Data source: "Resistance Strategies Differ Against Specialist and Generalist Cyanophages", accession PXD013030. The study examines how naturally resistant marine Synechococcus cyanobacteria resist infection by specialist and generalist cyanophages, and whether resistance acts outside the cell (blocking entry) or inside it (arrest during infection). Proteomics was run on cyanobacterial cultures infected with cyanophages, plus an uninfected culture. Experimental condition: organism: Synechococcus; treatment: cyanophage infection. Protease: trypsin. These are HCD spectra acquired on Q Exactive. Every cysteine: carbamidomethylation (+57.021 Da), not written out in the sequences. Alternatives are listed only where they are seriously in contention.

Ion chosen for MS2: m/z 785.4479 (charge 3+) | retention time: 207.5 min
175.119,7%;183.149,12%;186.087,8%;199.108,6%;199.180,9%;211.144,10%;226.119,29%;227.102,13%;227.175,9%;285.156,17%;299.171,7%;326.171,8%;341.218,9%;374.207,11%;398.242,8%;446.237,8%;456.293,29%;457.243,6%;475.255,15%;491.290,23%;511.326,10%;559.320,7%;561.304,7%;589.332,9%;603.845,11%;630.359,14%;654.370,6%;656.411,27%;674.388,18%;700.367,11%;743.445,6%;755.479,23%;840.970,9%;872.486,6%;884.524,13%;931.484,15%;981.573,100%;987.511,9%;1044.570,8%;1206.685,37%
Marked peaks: y1+ = 175.119; y4+ = 456.293; y6+ = 656.411; y7+ = 755.479; y9+ = 981.573; y9++ = 491.290; y11+ = 1206.685; y11++ = 603.845; y12++ = 654.370; y15++ = 840.970; b3+ = 285.156; b4+ = 398.242; b5+ = 511.326; b6+ = 674.388; b8+ = 884.524; int PI-CO = 183.149; int GQ = 186.087; int TP = 199.108; int IL-CO = 199.180; int PI = 211.144; int PQ = 226.119; int PE = 227.102; int IL = 227.175; int GQI = 299.171; int PEV = 326.171; int LYP = 374.207; int PIYT = 475.255; int PIYTPQ = 700.367
Best candidate: VGQILYPIYTPQPEVSIPALR [high]
Mods: none; Matched intensity: 82%; Bonds covered: 12 of 20; Observed mass: 2353.322 Da